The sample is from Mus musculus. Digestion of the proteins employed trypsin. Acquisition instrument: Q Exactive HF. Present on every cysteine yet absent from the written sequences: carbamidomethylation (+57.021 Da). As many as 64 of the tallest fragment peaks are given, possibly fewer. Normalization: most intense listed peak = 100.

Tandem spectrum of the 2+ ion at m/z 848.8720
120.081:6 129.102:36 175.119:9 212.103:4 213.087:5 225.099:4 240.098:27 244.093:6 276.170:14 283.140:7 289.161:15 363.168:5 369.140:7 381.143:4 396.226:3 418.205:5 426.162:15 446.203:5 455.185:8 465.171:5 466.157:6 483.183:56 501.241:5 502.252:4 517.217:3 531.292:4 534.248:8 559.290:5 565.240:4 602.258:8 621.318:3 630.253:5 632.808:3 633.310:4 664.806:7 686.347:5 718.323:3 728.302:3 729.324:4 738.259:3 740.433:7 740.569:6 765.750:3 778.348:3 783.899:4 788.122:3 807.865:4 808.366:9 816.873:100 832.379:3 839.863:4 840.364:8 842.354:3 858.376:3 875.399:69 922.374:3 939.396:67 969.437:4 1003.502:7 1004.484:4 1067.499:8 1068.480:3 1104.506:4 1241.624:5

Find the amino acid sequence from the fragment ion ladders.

For the precursor at m/z 848.8720 in charge state 2+, the neutral mass is 1695.729 Da.

y fragments, read from the C-terminus, starting with one water and one proton (19.018):
y1 175.119: +156.101 = R
y2 289.161: +114.042 = N
y3 418.205: +129.044 = E
y4 565.240: +147.035 = M(+15.99)
y5 728.302: +163.062 = Y
y6 842.354: +114.052 = N
y7 939.396: +97.042 = P
y8 1067.499: +128.103 = K
Gap from the last y ion to MH+: 629.24 = a gap of unknown composition

b series | from N-terminus | start H+ (1.007):
b ion 240.098: +239.091 = a gap of unknown composition
b ion 369.140: +129.042 = E
b ion 426.162: +57.022 = G
b ion 483.183: +57.021 = G
b ion 630.253: +147.070 = F
b ion 969.437: +339.184 = a gap of unknown composition

Result: {239.091}EGGFKPNYM[Oxidation]ENR, incomplete where a mass is shown.

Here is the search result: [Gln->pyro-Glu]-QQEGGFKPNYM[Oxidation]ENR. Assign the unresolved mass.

[Gln->pyro-Glu]-QQ accounts for the 239.091 gap (calc. 239.091).
Its calculated mass is 1695.731 Da, and the precursor gives 1695.729.

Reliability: 99%
Identified fragments: 120.081 (Imm-F), 175.119 (y1), 212.103 (a2), 240.098 (b2), 244.093 (int. EN), 276.170 (int. FK), 289.161 (y2), 369.140 (b3), 418.205 (y3), 426.162 (b4), 455.185 (a5), 465.171 (b5-18), 466.157 (b5-17), 483.183 (b5), 501.241 (y4-64), 502.252 (y8-64^2), 534.248 (y8^2), 565.240 (y4), 602.258 (a6), 630.253 (b6), 632.808 (y11-64^2), 633.310 (y11-64^2 13C), 664.806 (y11^2), 728.302 (y5), 729.324 (y12^2), 778.348 (y6-64), 816.873 (p-64^2), 839.863 (p-18^2), 840.364 (p-17^2), 842.354 (y6), 875.399 (y7-64), 922.374 (y7-17), 939.396 (y7), 969.437 (b9), 1067.499 (y8)